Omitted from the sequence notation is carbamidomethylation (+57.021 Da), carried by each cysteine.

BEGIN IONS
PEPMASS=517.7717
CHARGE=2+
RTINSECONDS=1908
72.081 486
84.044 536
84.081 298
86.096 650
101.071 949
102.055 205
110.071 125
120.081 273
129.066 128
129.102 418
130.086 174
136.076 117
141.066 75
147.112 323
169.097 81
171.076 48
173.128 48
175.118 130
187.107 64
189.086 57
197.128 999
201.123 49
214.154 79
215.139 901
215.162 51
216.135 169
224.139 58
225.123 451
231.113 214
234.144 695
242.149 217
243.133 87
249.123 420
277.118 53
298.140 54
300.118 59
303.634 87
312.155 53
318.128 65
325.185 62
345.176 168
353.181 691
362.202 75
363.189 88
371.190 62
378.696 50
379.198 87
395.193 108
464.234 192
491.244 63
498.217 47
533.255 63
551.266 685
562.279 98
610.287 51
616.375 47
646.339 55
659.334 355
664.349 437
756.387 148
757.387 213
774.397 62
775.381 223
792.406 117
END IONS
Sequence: ELQLSTESK, 0.99
Elemental formula: C43H75N11O18 | Error: -0.3 ppm | Matched intensity: 66% | Backbone bonds with an ion: 7 of 8 | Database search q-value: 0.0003 | Source protein: Progesterone-induced-blocking factor 1 (PIBF1, Q8WXW3) | Organism: Homo sapiens
Identified fragments: 147.112 -> y1, 234.144 -> y2, 363.189 -> y3, 464.234 -> y4, 551.266 -> y5, 664.349 -> y6, 792.406 -> y7, 243.133 -> b2, 371.190 -> b3, 129.102 -> y1-H2O, 130.086 -> y1-NH3, 216.135 -> y2-H2O, 345.176 -> y3-H2O, 533.255 -> y5-H2O, 646.339 -> y6-H2O, 774.397 -> y7-H2O, 775.381 -> y7-NH3, 225.123 -> b2-H2O, 353.181 -> b3-H2O, 102.055 -> a1, 215.139 -> a2, 171.076 -> internal-ST-H2O, 173.128 -> internal-LS-CO, 189.086 -> internal-ST, 201.123 -> internal-LS, 214.154 -> internal-LQ-CO, 242.149 -> internal-LQ, 300.118 -> internal-STE-H2O, 318.128 -> internal-STE, 84.044 -> imm E-H2O, 84.081 -> imm K-NH3, 86.096 -> imm L/I, 101.071 -> imm Q
Probable co-eluting peptide: EFPPAEAGSK (2+), giving 277.118 -> b2, 362.202 -> y4, 491.244 -> y5, 562.279 -> y6, 659.334 -> y7, 756.387 -> y8

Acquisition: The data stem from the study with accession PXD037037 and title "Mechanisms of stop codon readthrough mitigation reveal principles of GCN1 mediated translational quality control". Species in the dataset: Caenorhabditis elegans and Homo sapiens. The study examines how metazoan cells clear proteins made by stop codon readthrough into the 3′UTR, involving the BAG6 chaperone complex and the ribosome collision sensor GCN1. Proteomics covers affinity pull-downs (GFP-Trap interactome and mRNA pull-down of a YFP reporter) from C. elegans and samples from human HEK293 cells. Digestion protease: trypsin. The measurements used Q Exactive HF as the mass spectrometer and HCD for fragmentation.